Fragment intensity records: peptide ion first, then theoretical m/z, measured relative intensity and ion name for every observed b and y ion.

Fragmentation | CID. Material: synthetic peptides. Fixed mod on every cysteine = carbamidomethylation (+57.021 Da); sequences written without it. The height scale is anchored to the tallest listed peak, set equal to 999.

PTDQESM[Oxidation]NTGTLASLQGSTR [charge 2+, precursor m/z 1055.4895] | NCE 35
1935.86/19 = b19
1911.87/3 = y18
1834.81/14 = b18
1796.84/17 = y17
1747.78/17 = b17
1690.76/81 = b16
1668.79/84 = y16
1562.70/51 = b15
1539.74/293 = y15
1452.71/114 = y14
1449.62/48 = b14
1362.58/141 = b13
1305.68/254 = y13
1291.55/101 = b12
1191.63/273 = y12
1178.46/45 = b11
1090.59/523 = y11
1077.42/14 = b10
1033.56/182 = y10
1020.39/104 = b9
1006.96/56 = y19^2
956.44/56 = y18^2
932.52/343 = y9
919.35/81 = b8
898.93/108 = y17^2
834.90/3 = y16^2
819.43/726 = y8
805.30/51 = b7
770.38/32 = y15^2
748.39/999 = y7
726.86/5 = y14^2
661.36/276 = y6
658.27/57 = b6
653.34/3 = y13^2
596.32/2 = y12^2
571.24/140 = b5
548.28/295 = y5
545.80/3 = y11^2
517.29/2 = y10^2
442.19/65 = b4
420.22/266 = y4
363.20/33 = y3
314.13/16 = b3

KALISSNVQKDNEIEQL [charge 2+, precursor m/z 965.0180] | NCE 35
1800.93/13 = y16
1797.93/1 = b16
1729.90/16 = y15
1669.88/161 = b15
1616.81/62 = y14
1540.83/325 = b14
1503.73/216 = y13
1427.75/176 = b13
1416.70/101 = y12
1329.66/67 = y11
1298.71/92 = b12
1215.62/92 = y10
1184.66/225 = b11
1116.55/201 = y9
1069.64/208 = b10
988.49/204 = y8
941.54/406 = b9
899.47/999 = b16^2
865.45/21 = y15^2
860.40/39 = y7
835.44/574 = b15^2
813.48/384 = b8
808.91/30 = y14^2
770.92/199 = b14^2
752.37/26 = y13^2
745.37/56 = y6
714.41/199 = b7
714.38/199 = b13^2
665.34/19 = y11^2
631.33/22 = y5
608.31/6 = y10^2
600.37/103 = b6
535.32/11 = b10^2
513.34/65 = b5
502.29/35 = y4
494.75/6 = y8^2
471.27/5 = b9^2
426.31/210 = b4
407.25/5 = b8^2
389.20/55 = y3
313.22/35 = b3

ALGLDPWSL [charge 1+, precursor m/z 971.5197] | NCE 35
900.48/15 = y8
840.43/773 = b8
787.40/138 = y7
753.39/561 = b7
730.38/21 = y6
617.29/215 = y5
567.31/16 = b6
502.27/999 = y4
470.26/66 = b5
405.21/27 = y3
355.23/30 = b4

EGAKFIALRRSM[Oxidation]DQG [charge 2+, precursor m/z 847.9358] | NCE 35
1309.67/3 = y11
1229.71/4 = b11
1162.60/1 = y10
1142.68/3 = b10
1049.52/4 = y9
986.58/24 = b9
865.39/3 = y7
830.48/502 = b8
810.42/39 = b14^2
783.41/317 = y14^2
746.39/999 = b13^2
719.39/23 = y12^2
717.39/7 = b7
709.29/25 = y6
655.34/19 = y11^2
646.36/8 = b6
615.36/17 = b11^2
581.80/1 = y10^2
571.84/23 = b10^2
553.19/8 = y5
533.27/18 = b5
525.26/2 = y9^2
466.16/3 = y4
433.20/2 = y7^2
386.20/5 = b4
359.20/2 = b7^2

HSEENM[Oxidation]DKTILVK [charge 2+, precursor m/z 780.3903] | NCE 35
1422.71/112 = y12
1413.67/78 = b12
1335.68/129 = y11
1314.60/224 = b11
1206.64/113 = y10
1201.52/193 = b10
1077.60/225 = y9
987.38/174 = b8
963.55/72 = y8
859.29/524 = b7
816.52/170 = y7
744.26/238 = b6
711.86/525 = y12^2
707.34/999 = b12^2
701.49/594 = y6
668.34/105 = y11^2
657.80/200 = b11^2
603.82/74 = y10^2
601.26/61 = b10^2
597.23/132 = b5
573.40/134 = y5
544.72/19 = b9^2
539.30/86 = y9^2
494.20/40 = b8^2
483.18/264 = b4
472.35/128 = y4
359.27/283 = y3
354.14/101 = b3
351.25/14 = y6^2
246.18/56 = y2
225.10/51 = b2

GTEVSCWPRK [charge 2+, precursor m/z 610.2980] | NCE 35
1162.57/1 = y9
1073.48/70 = b9
1061.52/67 = y8
932.48/249 = y7
917.38/9 = b8
833.41/999 = y6
820.33/37 = b7
746.38/330 = y5
634.25/19 = b6
586.35/312 = y4
581.79/95 = y9^2
537.25/23 = b9^2
531.26/303 = y8^2
474.22/34 = b5
466.74/384 = y7^2
417.21/107 = y6^2
400.27/355 = y3
387.19/43 = b4
373.69/24 = y5^2
303.21/32 = y2
288.12/109 = b3

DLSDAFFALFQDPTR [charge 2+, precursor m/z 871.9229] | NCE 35
1568.73/21 = b14
1514.73/7 = y13
1427.70/16 = y12
1370.63/98 = b12
1312.67/36 = y11
1255.60/234 = b11
1241.63/164 = y10
1127.54/308 = b10
1094.56/350 = y9
980.47/551 = b9
947.49/384 = y8
876.46/49 = y7
814.41/19 = y14^2
796.35/218 = b7
763.37/999 = y6
757.87/62 = y13^2
714.35/36 = y12^2
649.28/157 = b6
621.32/29 = y10^2
616.30/368 = y5
502.21/69 = b5
488.25/440 = y4
474.25/15 = y8^2
431.18/29 = b4
373.22/376 = y3
316.15/10 = b3
276.17/11 = y2

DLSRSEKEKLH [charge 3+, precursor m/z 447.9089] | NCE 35
1073.56/4 = b9
945.46/17 = b8
870.47/7 = y7
816.42/50 = b7
783.44/7 = y6
688.33/202 = b6
654.39/80 = y5
613.85/153 = y10^2
593.82/398 = b10^2
559.28/73 = b5
557.30/999 = y9^2
537.28/221 = b9^2
526.30/335 = y4
473.24/160 = b8^2
472.25/54 = b4
397.26/236 = y3
392.22/109 = y6^2
344.67/46 = b6^2
327.70/213 = y5^2
316.15/29 = b3
280.15/8 = b5^2
269.16/95 = y2
263.65/32 = y4^2
236.63/18 = b4^2
229.12/78 = b2
199.13/18 = y3^2
156.08/374 = y1
135.08/2 = y2^2

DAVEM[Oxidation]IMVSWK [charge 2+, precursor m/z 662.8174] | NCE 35
1209.60/1 = y10
1178.52/85 = b10
1138.56/55 = y9
1039.50/807 = y8
992.44/419 = b9
910.45/399 = y7
905.41/894 = b8
806.34/300 = b7
763.42/105 = y6
675.30/107 = b6
650.33/175 = y5
605.30/57 = y10^2
569.79/428 = y9^2
562.22/69 = b5
520.25/185 = y8^2
519.29/329 = y4
455.73/3 = y7^2
420.22/999 = y3
415.18/142 = b4
382.21/3 = y6^2
333.19/280 = y2
286.14/177 = b3
187.07/9 = b2

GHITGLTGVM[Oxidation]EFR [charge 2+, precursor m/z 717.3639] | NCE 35
1259.61/66 = b12
1239.64/489 = y11
1126.56/999 = y10
1112.54/132 = b11
1025.51/550 = y9
983.50/68 = b10
968.49/211 = y8
855.40/671 = y7
836.46/161 = b9
754.36/548 = y6
737.39/49 = b8
697.33/91 = y5
688.85/94 = y12^2
680.37/411 = b7
630.31/18 = b12^2
620.32/52 = y11^2
598.27/175 = y4
579.32/445 = b6
563.78/7 = y10^2
556.77/5 = b11^2
513.26/12 = y9^2
492.25/3 = b10^2
466.24/104 = b5
451.23/51 = y3
428.21/4 = y7^2
418.73/4 = b9^2
409.22/180 = b4
377.68/2 = y6^2
369.20/1 = b8^2
340.69/2 = b7^2
322.19/112 = y2
308.17/325 = b3
290.17/66 = b6^2

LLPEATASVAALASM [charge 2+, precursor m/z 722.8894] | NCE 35
1331.69/18 = y14
1295.72/160 = b14
1218.60/90 = y13
1208.69/782 = b13
1137.65/999 = b12
1121.55/7 = y12
1024.57/464 = b11
992.51/205 = y11
953.53/339 = b10
921.47/272 = y10
882.49/872 = b9
820.42/191 = y9
783.42/136 = b8
749.39/199 = y8
696.39/525 = b7
662.35/344 = y7
625.36/298 = b6
563.29/896 = y6
524.31/177 = b5
492.25/422 = y5
453.27/98 = b4
421.21/164 = y4
324.23/46 = b3
308.13/250 = y3
237.09/272 = y2
227.18/70 = b2

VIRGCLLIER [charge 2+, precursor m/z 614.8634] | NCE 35
1129.65/1 = y9
1054.61/999 = b9
1016.57/17 = y8
925.57/481 = b8
860.47/909 = y7
812.48/502 = b7
803.44/90 = y6
699.40/160 = b6
643.41/135 = y5
586.31/200 = b5
565.33/105 = y9^2
530.33/140 = y4
508.79/519 = y8^2
463.29/17 = b8^2
426.28/45 = b4
417.25/130 = y3
406.74/32 = b7^2
402.23/33 = y6^2
369.26/238 = b3
350.20/12 = b6^2
322.21/13 = y5^2
304.16/74 = y2
213.16/45 = b2
175.12/113 = y1